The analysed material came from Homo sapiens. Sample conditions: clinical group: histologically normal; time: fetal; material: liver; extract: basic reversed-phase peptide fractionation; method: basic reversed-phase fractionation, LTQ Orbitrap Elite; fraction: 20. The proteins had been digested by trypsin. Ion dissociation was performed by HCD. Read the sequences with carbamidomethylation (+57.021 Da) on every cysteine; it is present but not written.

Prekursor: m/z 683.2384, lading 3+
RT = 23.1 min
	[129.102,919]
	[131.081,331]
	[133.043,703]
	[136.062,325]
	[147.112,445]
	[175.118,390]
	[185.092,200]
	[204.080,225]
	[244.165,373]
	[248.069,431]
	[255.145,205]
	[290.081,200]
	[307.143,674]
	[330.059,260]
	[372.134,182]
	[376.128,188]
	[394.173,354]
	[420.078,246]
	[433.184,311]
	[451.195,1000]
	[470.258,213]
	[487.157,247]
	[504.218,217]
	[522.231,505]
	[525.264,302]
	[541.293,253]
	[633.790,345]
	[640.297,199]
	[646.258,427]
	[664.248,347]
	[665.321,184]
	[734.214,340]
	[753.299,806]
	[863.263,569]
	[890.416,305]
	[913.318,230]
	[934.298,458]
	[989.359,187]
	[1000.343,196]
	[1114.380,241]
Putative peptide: DPNCSCEAGGSCACAGSCK [99%]
PTMs: only the fixed ones; Precursor error: -1.2 ppm; Backbone bonds with an ion: 11 of 18; Source protein: Metallothionein-1H (MT1H, P80294); Residues: 2-20; Taxon: Homo sapiens
Fragment matches:
  129.102 y1-H2O
  133.043 imm C(cam)
  147.112 y1
  185.092 a2
  248.069 int(CS)
  290.081 int(CE)
  307.143 y2
  372.134 int(PNC)
  376.128 int(GSCA)
  394.173 y3
  433.184 y4-H2O
  451.195 y4
  487.157 b4
  504.218 y5-H2O
  522.231 y5
  664.248 y6-H2O
  734.214 b6
  753.299 y7
  863.263 b7
  913.318 y8
  934.298 b8